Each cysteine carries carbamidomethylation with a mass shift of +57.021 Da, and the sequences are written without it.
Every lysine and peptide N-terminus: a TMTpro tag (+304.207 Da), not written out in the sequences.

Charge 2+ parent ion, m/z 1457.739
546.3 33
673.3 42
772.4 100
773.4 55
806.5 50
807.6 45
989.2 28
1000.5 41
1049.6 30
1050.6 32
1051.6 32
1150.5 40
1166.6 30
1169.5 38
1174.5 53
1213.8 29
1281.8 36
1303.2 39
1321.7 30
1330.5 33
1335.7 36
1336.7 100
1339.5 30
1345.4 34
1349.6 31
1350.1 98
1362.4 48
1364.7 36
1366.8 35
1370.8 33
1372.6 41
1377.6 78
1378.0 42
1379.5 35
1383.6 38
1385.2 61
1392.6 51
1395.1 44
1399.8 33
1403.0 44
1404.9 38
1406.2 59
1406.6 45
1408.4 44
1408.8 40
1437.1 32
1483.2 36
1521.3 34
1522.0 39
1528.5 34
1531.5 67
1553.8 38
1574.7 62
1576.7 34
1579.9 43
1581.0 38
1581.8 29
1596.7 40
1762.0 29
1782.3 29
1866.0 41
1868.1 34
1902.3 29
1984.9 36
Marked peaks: 546.3 is b2; 772.4 is y7; 773.4 is y7 isotope; 806.5 is b4; 989.2 is y17-H2O++; 1049.6 is b7; 1335.7 is y12; 1522.0 is y13; 1579.9 is b11; 1581.0 is b11 isotope; 1866.0 is y16
Likeliest peptide: QLFIGGEACLWGEYVDATNLTPR 0.90
Modifications: only the fixed ones
Chemical formula: C125[13C]7H201N31[15N]2O39S
Theoretical neutral mass: 2913.4656 Da
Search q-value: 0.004
Residues whose order the peaks leave open: Q1-L2, F3-I4, G5-E7, A8-L10, G12-D16, A17-R23

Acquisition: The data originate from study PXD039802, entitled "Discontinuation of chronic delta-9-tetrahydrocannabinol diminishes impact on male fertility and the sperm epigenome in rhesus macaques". The material is from Macaca mulatta. The sample: run type: fraction series; material: seminal fluid; mixed conditions: pre-THC, moderate THC, heavy THC and post-discontinuation samples plus pooled reference. Digestion: trypsin. The experiment used Orbitrap Fusion as its mass spectrometer. Fragments were measured at unit resolution, so match them within 0.5 m/z.